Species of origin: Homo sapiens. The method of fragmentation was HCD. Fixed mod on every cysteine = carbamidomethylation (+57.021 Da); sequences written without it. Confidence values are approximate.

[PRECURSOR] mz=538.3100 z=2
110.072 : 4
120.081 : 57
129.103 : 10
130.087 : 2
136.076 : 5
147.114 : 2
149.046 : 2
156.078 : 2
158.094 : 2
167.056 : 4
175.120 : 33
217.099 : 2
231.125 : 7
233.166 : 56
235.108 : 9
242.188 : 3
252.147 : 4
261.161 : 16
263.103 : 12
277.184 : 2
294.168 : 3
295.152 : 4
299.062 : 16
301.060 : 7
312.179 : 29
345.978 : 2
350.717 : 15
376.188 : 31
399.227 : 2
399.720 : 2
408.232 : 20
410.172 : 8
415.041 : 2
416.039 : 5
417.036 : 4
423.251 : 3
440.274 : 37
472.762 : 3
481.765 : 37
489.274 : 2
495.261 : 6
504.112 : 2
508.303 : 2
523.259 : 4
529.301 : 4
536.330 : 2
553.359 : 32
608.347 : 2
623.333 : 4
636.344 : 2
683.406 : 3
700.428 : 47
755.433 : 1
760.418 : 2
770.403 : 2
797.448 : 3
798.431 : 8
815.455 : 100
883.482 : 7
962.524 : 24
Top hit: LFDFLKHR
Probability: 99%
Also possible: none close
Modified residues: none
Precursor error: +7.4 ppm
Matched intensity: 88%
Neutral mass: 1074.605 Da
Labelled peaks: y1 (175.120), y2 (312.179), y3 (440.274), y4 (553.359), y4^2 (277.184), y5 (700.428), y5^2 (350.717), y6 (815.455), y6^2 (408.232), y7 (962.524), y7^2 (481.765), b2 (261.161), b3 (376.188), b4 (523.259), b5 (636.344), y1-NH3 (158.094), y2-H2O (294.168), y2-NH3 (295.152), y3-NH3 (423.251), y4-NH3 (536.330), y5-NH3 (683.406), y6-H2O (797.448), y6-NH3 (798.431), y6-H2O^2 (399.227), y6-NH3^2 (399.720), y7-H2O^2 (472.762), b7-H2O (883.482), a2 (233.166), a4 (495.261), a5 (608.347), prec-H2O^2 (529.301), int(FD-CO) (235.108), int(LK) (242.188), int(FD) (263.103), int(FDF) (410.172), Imm-H (110.072), Imm-F (120.081)